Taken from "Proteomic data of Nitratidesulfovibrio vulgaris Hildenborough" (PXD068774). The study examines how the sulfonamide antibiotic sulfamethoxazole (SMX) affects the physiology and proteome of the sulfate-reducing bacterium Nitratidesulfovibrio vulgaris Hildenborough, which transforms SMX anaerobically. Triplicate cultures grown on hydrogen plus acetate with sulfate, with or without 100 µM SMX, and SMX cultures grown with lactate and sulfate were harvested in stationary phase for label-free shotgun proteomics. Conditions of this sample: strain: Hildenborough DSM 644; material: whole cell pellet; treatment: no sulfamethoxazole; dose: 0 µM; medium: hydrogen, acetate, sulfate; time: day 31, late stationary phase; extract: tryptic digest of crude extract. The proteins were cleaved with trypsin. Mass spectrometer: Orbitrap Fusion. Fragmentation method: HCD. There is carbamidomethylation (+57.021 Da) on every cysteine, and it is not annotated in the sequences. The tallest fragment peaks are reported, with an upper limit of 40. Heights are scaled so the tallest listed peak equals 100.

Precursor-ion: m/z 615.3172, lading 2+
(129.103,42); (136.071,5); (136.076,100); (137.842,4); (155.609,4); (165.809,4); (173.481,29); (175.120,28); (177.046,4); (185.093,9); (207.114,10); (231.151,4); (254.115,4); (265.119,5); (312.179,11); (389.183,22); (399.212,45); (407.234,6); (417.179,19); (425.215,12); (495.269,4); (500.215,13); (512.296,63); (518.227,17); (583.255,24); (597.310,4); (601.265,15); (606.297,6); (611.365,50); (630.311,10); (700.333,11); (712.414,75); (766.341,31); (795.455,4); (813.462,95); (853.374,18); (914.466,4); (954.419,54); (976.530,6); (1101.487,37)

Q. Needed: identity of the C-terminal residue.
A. Arginine, i.e. R.

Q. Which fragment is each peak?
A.
y1: 175.120
y2: 312.179
y3: 399.212
y4: 512.296
y5: 611.365
y6: 712.414
y7: 813.462
y7++: 407.234
y8: 976.530
b3: 254.115
b4: 417.179
b5: 518.227
y4-NH3: 495.269
y7-H2O: 795.455
b5-H2O: 500.215
b6-H2O: 601.265
b7-H2O: 700.333
a4: 389.183
int. YT: 265.119
imm(Y): 136.076

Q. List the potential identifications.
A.
  (pyro)-QAAYTTVISHR (confident, 99%)

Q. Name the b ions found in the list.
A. b3, b4 and b5.